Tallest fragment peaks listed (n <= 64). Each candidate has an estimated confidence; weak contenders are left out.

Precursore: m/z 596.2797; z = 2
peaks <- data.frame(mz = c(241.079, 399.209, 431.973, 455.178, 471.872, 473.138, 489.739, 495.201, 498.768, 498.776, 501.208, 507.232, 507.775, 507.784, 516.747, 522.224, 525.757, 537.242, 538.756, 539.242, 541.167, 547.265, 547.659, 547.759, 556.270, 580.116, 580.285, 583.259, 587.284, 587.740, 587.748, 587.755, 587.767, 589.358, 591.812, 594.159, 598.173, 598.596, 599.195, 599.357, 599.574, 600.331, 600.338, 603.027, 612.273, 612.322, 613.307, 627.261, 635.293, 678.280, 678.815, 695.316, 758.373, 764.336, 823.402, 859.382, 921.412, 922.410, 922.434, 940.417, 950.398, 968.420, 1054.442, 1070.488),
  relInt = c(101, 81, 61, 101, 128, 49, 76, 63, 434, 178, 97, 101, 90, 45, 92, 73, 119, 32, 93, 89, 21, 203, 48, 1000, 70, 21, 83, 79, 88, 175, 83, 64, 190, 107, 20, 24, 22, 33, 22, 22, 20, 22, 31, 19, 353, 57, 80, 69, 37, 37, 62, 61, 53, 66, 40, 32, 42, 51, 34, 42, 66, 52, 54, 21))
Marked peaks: [(580.285, "y5"), (695.316, "y6"), (921.412, "y8"), (612.273, "b5"), (399.209, "y4-H2O"), (678.280, "y6-NH3"), (587.284, "parent-H2O++"), (587.767, "parent-NH3++")]
Best hit: NRPEDYQGGR (0.90)
Formula: C48H74N18O18 | Calculated mass: 1190.5428 Da | Share of listed intensity explained: 16% | Bonds covered: 3 of 9 | Source protein: Protein disulfide-isomerase A6 (PDIA6, Q15084) | Residues: 109-118 | Observed mass: 1190.545 Da

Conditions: Taxonomy: Homo sapiens. Experimental condition: strain: HEK293T; material: cell lysate; extract: TiO2 phosphopeptide enrichment. Digestion: trypsin.